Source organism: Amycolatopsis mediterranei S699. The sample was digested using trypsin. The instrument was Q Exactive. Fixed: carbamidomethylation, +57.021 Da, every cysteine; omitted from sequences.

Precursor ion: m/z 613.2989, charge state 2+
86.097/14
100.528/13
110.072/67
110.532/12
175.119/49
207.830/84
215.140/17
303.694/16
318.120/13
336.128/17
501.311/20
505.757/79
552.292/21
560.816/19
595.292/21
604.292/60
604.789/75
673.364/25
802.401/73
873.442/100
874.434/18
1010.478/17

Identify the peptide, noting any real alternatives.
QSHAEGDNVLR 99%

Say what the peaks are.
Imm-L/I at 86.10, Imm-H at 110.07, y1+ at 175.12, b3-NH3+ at 336.13, y4+ at 501.31, y9++ at 505.76, p-H2O++ at 604.29, p-NH3++ at 604.79, y6+ at 673.36, y7+ at 802.40, y8+ at 873.44

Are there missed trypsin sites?
None were missed.

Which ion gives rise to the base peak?
The annotation at m/z 873.442 is y8+, which stands for the last 8 residues (AEGDNVLR), charge 1+.